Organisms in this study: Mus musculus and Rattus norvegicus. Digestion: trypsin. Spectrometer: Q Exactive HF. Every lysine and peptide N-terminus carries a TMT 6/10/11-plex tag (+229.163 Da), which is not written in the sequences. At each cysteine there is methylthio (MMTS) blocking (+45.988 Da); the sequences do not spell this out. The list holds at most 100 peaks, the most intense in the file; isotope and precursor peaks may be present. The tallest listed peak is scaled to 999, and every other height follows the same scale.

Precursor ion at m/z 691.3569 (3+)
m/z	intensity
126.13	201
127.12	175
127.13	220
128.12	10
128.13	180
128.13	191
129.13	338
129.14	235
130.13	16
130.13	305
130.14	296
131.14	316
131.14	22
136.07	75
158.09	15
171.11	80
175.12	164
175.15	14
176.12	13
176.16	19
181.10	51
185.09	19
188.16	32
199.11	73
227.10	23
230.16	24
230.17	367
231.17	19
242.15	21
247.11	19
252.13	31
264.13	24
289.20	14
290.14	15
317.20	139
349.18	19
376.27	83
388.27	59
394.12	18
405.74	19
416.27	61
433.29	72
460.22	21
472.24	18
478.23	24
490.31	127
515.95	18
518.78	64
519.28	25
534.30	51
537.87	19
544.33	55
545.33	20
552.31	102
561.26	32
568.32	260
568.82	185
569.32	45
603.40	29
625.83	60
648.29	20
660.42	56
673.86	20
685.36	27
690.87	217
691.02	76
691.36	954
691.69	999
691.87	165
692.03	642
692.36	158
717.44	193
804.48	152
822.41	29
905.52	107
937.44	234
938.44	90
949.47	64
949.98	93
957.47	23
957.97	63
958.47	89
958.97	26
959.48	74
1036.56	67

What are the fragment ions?
y1 +R 175.12, y2 +D 290.14, y4²⁺ +YK 405.74, y6 +PE 1036.56, y6²⁺ 518.78, y7²⁺ +V 568.32, y8²⁺ +D 625.83, b1 +S 317.20, b2 +V 416.27, b3 +Q 544.33, b5 +YD 822.41, b6 +D 937.44, b12²⁺ 949.47, y1-NH3 158.09, a1 289.20, a2 388.27, p-H2O³⁺ 685.36, p³⁺ 691.36, int YDD 394.12, immonium Y 136.07, whole tag 230.17, tag reporter 126.13, tag reporter 127.12, tag reporter 127.13, tag reporter 128.12, tag reporter 128.13, tag reporter 128.13, tag reporter 129.13, tag reporter 129.14, tag reporter 130.13, tag reporter 130.13, tag reporter 130.14, tag reporter 131.14, tag reporter 131.14, y1 iso1 176.12, whole tag iso1 231.17, y6²⁺ iso1 519.28, b3 iso1 545.33, y7²⁺ iso1 568.82, y7²⁺ iso2 569.32, p³⁺ iso1 691.69, p³⁺ iso2 692.03, p³⁺ iso3 692.36, b6 iso1 938.44, b12²⁺ iso1 949.98

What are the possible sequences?
- SVQYDDVPEYKDR, 0.99

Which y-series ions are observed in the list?
y1, y2, y4, y6, y7 and y8.

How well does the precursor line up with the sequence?
Expected m/z 691.3615; deviation -6.7 ppm.

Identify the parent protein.
CD166 antigen (Alcam, Q61490, Mus musculus), residues 77 to 89; number of other genes with the same peptide: 1.

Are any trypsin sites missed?
Cleavage did not occur after K11; the total is 1.